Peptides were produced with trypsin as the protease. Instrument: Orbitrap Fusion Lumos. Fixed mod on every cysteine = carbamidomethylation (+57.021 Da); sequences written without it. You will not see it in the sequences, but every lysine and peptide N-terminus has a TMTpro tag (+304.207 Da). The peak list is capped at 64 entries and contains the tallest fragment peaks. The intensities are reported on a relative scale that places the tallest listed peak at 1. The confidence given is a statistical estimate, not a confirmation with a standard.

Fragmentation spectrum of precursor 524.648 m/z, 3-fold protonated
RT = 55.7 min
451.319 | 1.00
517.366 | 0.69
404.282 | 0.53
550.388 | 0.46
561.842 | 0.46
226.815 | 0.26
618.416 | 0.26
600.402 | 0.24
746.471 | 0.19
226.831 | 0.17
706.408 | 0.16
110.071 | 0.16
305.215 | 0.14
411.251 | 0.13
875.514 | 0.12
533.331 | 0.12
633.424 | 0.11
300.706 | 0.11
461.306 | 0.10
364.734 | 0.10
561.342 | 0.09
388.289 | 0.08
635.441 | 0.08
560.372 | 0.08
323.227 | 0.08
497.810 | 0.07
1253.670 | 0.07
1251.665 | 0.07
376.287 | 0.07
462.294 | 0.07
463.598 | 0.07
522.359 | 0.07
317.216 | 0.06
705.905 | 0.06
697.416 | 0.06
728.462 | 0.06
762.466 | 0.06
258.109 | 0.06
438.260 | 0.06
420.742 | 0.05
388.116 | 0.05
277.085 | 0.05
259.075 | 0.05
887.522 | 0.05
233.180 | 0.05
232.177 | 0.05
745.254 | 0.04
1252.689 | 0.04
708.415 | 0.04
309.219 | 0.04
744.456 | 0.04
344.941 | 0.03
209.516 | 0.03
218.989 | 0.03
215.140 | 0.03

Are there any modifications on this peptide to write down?
Yes, record oxidation on M6.

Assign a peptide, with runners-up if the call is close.
VLTQEM(+15.99)VK
Confidence: 0.99
Not ruled out: n/a

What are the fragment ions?
m/z 215.140: int(LT)
m/z 258.109: int(QE)
m/z 259.075: int(EM(+15.99)-H2O)
m/z 277.085: int(EM(+15.99))
m/z 305.215: cleaved tag
m/z 376.287: a1
m/z 404.282: b1
m/z 451.319: y1
m/z 517.366: b2
m/z 550.388: y2
m/z 600.402: b3-H2O
m/z 618.416: b3
m/z 633.424: y3-CH4SO
m/z 728.462: b4-H2O
m/z 746.471: b4
m/z 762.466: y4-CH4SO
m/z 875.514: b5

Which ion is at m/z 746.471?
m/z 746.471 is identified as b4, representing the first 4 residues (VLTQ), charge 1+.